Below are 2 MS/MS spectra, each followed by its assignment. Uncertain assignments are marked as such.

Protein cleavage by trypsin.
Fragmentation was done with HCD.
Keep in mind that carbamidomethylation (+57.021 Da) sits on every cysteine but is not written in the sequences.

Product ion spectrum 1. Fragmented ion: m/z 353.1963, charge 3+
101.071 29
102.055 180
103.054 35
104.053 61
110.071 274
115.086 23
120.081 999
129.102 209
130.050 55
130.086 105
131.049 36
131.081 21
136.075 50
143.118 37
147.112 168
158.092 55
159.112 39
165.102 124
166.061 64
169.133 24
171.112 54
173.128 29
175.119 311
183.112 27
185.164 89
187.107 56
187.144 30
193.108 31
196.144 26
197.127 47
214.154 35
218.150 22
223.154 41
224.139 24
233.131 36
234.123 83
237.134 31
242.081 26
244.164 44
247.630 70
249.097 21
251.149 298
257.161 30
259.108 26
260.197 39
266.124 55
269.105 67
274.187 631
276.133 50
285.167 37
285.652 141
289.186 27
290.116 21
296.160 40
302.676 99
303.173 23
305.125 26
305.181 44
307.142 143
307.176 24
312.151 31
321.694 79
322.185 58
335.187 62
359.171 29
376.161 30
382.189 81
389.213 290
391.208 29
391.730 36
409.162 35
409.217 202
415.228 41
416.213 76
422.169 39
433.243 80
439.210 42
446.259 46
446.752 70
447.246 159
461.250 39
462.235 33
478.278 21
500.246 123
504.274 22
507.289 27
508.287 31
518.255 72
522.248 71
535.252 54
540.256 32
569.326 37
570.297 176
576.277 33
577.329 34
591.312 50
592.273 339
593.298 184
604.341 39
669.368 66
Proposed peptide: QFITHGLNK
Chance of being right: 0.30
Alternative assignments: none in contention
Peak identities: 147.112 = y1 +K, 131.081 = y2^2+ +N, 669.368 = y6, 335.187 = y6^2+, 391.730 = y7^2+ +I, 276.133 = b2 +QF, 389.213 = b3 +I, 129.102 = y1-H2O, 130.086 = y1-NH3, 259.108 = b2-NH3, 101.071 = a1, 409.217 = internal ITHG, 110.071 = Imm-H, 120.081 = Imm-F

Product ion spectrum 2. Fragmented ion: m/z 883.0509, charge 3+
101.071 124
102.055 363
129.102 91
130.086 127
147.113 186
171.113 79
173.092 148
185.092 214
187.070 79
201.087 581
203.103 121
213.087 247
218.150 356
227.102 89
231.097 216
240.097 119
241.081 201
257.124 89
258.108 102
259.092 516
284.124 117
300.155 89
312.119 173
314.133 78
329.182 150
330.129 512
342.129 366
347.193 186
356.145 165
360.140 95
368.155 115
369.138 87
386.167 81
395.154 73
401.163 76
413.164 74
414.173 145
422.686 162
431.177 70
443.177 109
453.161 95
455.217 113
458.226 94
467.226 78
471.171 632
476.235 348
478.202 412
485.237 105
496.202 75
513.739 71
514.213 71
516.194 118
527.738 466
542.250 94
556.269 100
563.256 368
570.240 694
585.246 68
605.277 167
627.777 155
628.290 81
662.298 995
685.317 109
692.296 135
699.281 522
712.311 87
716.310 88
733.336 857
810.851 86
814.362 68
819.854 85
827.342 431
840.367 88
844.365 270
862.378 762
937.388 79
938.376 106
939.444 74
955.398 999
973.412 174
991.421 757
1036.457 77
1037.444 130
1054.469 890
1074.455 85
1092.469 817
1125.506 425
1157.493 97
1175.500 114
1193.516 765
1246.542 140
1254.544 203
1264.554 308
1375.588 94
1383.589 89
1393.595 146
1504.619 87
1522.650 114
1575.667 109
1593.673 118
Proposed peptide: PDEEVEQQVAEEATTEEAGEEEAK
Chance of being right: 0.35
Alternative assignments: DPEEVEQQVAEEATTEEAGEEEAK (0.35)
Two adjacent residues could be the other way round.
Peak identities, assuming the first: 147.113 = y1 +K, 218.150 = y2 +A, 347.193 = y3 +E, 476.235 = y4 +E, 605.277 = y5 +E, 662.298 = y6 +G, 733.336 = y7 +A, 862.378 = y8 +E, 991.421 = y9 +E, 1092.469 = y10 +T, 1193.516 = y11 +T, 1264.554 = y12 +A, 1393.595 = y13 +E, 1522.650 = y14 +E, 1593.673 = y15 +A, 213.087 = b2 +PD, 342.129 = b3 +E, 471.171 = b4 +E, 570.240 = b5 +V, 699.281 = b6 +E, 827.342 = b7 +Q, 955.398 = b8 +Q, 1054.469 = b9 +V, 1125.506 = b10 +A, 1254.544 = b11 +E, 1383.589 = b12 +E, 129.102 = y1-H2O, 130.086 = y1-NH3, 329.182 = y3-H2O, 458.226 = y4-H2O, 716.310 = y7-NH3, 844.365 = y8-H2O, 422.686 = y8-H2O^2+, 973.412 = y9-H2O, 1074.455 = y10-H2O, 1175.500 = y11-H2O, 1246.542 = y12-H2O, 1375.588 = y13-H2O, 1504.619 = y14-H2O, 1575.667 = y15-H2O, 453.161 = b4-H2O, 937.388 = b8-H2O, 938.376 = b8-NH3, 1036.457 = b9-H2O, 1037.444 = b9-NH3, 185.092 = a2, 314.133 = a3, 443.177 = a4, 171.113 = internal VA, 173.092 = internal AT, 187.070 = internal GE, 201.087 = internal AE, 203.103 = internal TT, 231.097 = internal TE, 240.097 = internal EQ-H2O, 241.081 = internal EE-H2O, 257.124 = internal QQ, 258.108 = internal EQ, 259.092 = internal EE, 300.155 = internal VAE, 312.119 = internal AEE-H2O, 330.129 = internal AEE, 360.140 = internal TEE, 368.155 = internal EQQ-H2O, 386.167 = internal EQQ, 401.163 = internal AEEA, 431.177 = internal EEAT, 485.237 = internal VEQQ, 101.071 = Imm-Q, 102.055 = Imm-E